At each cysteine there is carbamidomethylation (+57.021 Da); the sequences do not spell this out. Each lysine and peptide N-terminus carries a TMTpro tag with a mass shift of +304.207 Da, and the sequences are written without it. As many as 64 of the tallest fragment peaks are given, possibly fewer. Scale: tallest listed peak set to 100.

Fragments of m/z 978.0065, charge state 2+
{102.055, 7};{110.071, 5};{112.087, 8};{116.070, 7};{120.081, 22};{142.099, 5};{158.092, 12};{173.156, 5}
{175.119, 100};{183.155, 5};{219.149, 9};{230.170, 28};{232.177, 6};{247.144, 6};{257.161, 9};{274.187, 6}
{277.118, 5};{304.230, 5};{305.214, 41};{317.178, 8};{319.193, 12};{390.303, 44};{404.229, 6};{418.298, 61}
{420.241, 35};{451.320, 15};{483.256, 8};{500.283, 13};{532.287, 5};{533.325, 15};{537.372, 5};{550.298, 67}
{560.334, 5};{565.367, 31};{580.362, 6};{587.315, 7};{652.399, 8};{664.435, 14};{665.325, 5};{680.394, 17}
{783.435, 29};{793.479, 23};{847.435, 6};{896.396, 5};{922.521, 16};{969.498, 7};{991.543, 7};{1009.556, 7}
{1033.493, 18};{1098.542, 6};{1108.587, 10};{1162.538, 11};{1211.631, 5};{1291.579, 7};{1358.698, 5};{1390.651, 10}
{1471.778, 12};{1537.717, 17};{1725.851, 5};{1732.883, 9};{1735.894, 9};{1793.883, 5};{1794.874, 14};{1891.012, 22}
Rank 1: DLFIEADLM[Oxidation]SPLDR - firm
Modifications: oxidation on M9
Mass error: -3.0 ppm
Matched intensity: 47%
Backbone bonds with an ion: 9 of 13
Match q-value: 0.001
From protein: Vacuolar protein sorting-associated protein 33B (VPS33B, Q9H267)
Protein positions: 38-51
Observed mass: 1953.998 Da
Residues whose order the peaks leave open: A6-D7, L8-M9, P11-D13
Fragment annotation:
m/z 102.055: immonium E
m/z 112.087: immonium R-NH3
m/z 120.081: immonium F
m/z 158.092: y(1)-NH3+
m/z 175.119: y(1)+
m/z 305.214: cleaved tag
m/z 420.241: b(1)+
m/z 483.256: y(4)-NH3+
m/z 500.283: y(4)+
m/z 533.325: b(2)+
m/z 587.315: y(5)+
m/z 652.399: a(3)+
m/z 680.394: b(3)+
m/z 783.435: y(7)-CH4SO+
m/z 793.479: b(4)+
m/z 847.435: y(7)+
m/z 922.521: b(5)+
m/z 969.498: precursor-NH3++
m/z 1033.493: y(9)+
m/z 1098.542: y(10)-CH4SO+
m/z 1108.587: b(7)+
m/z 1162.538: y(10)+
m/z 1211.631: y(11)-CH4SO+
m/z 1358.698: y(12)-CH4SO+
m/z 1471.778: y(13)-CH4SO+

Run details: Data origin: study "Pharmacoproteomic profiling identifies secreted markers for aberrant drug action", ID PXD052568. Sampled organism(s): Homo sapiens. Experimental condition: strain: HepaRG. Proteins were subjected to digestion with trypsin.